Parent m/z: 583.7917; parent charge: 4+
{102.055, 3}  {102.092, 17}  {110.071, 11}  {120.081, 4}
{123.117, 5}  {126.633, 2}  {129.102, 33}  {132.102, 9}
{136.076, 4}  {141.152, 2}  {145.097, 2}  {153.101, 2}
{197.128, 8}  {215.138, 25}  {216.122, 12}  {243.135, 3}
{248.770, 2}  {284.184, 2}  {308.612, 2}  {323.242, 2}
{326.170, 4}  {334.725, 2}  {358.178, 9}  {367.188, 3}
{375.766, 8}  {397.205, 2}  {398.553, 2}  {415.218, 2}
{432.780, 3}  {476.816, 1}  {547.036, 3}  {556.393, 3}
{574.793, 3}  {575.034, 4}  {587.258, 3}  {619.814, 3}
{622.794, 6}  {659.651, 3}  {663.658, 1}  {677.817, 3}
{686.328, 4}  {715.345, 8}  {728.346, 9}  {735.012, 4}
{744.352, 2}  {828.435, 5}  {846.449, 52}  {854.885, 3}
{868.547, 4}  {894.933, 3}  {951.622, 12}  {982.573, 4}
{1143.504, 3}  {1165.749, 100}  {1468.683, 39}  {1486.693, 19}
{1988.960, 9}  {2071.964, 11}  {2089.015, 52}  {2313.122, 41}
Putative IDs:
1. ELTAEKRLEGEDDPDRSMKL [0.90]
Molecular formula: C96H162N28O37S; Precursor mass error: +0.0 ppm; Intensity explained: 36%; Source protein: Chromogranin-A (Chga, P26339); Observed mass: 2331.138 Da
Fragment annotation: a(1) at 102.055 | y(1) at 132.102 | a(2) at 215.138 | b(2) at 243.135 | b(3)-H2O at 326.170 | b(4)-H2O at 397.205 | b(4) at 415.218 | int PDRSM at 587.258 | b(11)-H2O^2 at 619.814 | y(11)-H2O^2 at 622.794 | y(17)^3 at 663.658 | b(12)-NH3^2 at 677.817 | b(12)^2 at 686.328 | int PDRSMK at 715.345 | y(13)-NH3^2 at 744.352 | b(7) at 828.435 | y(7) at 846.449 | y(15)^2 at 894.933 | b(13)-H2O at 1468.683 | b(13) at 1486.693 | y(17) at 1988.960 | y(18)-H2O at 2071.964

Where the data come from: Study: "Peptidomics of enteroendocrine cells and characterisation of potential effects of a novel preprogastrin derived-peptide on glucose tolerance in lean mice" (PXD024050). Derived from Mus musculus. Digestion: none; peptides measured without protease treatment. Instrument = Q Exactive.